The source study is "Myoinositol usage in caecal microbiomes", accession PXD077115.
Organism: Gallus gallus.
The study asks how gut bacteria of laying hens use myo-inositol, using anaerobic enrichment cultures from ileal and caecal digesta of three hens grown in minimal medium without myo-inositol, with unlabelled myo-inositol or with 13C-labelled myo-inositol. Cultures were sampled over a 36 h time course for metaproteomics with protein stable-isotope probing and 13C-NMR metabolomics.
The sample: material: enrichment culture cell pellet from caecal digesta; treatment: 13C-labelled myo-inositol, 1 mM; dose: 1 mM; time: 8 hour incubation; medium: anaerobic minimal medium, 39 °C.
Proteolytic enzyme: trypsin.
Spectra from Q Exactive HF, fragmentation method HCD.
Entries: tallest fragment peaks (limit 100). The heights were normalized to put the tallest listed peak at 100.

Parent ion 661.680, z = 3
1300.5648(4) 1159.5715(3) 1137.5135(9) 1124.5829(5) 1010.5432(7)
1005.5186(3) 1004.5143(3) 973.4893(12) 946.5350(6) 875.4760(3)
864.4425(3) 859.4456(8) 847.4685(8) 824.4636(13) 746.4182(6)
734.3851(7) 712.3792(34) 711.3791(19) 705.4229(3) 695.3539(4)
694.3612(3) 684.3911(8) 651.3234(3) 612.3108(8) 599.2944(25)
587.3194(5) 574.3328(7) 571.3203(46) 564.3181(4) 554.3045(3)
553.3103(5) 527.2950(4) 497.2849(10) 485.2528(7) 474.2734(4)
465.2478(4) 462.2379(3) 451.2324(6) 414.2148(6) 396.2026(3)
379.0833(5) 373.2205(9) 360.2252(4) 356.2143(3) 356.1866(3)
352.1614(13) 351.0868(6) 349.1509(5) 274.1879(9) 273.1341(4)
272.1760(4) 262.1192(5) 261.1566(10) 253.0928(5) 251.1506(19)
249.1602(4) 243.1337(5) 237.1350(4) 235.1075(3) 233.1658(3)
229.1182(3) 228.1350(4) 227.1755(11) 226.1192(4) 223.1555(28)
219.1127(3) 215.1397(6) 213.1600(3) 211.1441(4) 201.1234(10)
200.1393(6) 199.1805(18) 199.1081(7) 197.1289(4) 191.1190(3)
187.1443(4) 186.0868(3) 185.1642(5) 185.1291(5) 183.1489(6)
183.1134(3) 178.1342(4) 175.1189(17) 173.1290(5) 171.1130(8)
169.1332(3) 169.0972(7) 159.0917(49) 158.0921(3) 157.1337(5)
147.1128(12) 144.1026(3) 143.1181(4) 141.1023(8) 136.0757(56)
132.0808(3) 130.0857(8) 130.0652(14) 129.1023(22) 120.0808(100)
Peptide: HIYANLFNWIVDHVNK (99%)
Mods: none
Formula: C94H135N25O23
Bonds covered: 14 of 15
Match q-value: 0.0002
Taxon: Gallus gallus
Observed mass: 1982.018 Da
Order not shown by the fragments: H1-I2
Labelled peaks:
- immonium F, 120.0808
- y1-H2O, 129.1023
- y1-NH3, 130.0857
- immonium Y, 136.0757
- y1, 147.1128
- internal AN-CO, 158.0921
- immonium W, 159.0917
- internal IV-CO, 185.1642
- internal AN, 186.0868
- internal NL-CO, 200.1393
- internal IV, 213.1600
- a2, 223.1555
- internal NL, 228.1350
- internal YA, 235.1075
- internal HV, 237.1350
- b2, 251.1506
- internal DH, 253.0928
- y2, 261.1566
- internal FN, 262.1192
- internal YAN, 349.1509
- internal VDH, 352.1614
- y3, 360.2252
- b3-H2O, 396.2026
- b3, 414.2148
- internal VDHV, 451.2324
- internal IYAN, 462.2379
- internal IVDH, 465.2478
- b4, 485.2528
- y4, 497.2849
- b5, 599.2944
- y5, 612.3108
- b6-H2O, 694.3612
- b6-NH3, 695.3539
- y6, 711.3791
- b6, 712.3792
- y7, 824.4636
- b7, 859.4456
- b8, 973.4893
- y8, 1010.5432
- y9, 1124.5829
- b9, 1159.5715